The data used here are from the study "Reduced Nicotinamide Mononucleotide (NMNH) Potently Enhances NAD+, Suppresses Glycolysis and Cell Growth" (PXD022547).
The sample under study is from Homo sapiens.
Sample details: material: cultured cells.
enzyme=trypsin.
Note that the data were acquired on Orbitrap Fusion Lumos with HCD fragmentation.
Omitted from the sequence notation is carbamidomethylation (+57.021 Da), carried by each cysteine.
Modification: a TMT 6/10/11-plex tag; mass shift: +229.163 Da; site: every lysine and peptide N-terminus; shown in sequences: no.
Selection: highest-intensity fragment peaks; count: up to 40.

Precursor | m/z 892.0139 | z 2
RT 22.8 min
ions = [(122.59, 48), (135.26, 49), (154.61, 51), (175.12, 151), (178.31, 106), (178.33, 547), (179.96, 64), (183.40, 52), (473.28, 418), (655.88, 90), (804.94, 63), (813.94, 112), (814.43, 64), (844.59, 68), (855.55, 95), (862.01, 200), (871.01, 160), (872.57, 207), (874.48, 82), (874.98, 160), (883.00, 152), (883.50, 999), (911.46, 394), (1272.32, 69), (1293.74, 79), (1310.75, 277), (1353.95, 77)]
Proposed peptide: RKEPPEDVAQR, 90%
Mods: only the fixed ones; Calculated monoisotopic mass: 1782.0154 Da; Precursor error: -1.2 ppm; Matched intensity: 56%; Bond coverage: 3 of 10; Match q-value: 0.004; Protein: tRNA (guanine(26)-N(2))-dimethyltransferase (TRMT1, Q9NXH9); Residues: 587-597; Species: Homo sapiens; Observed mass: 1782.013 Da
Labelled peaks: 175.12 is y1+, 473.28 is y4+, 911.46 is y8+, 872.57 is b3+, 1310.75 is b7+, 655.88 is b7++, 883.00 is precursor-H2O++, 883.50 is precursor-NH3++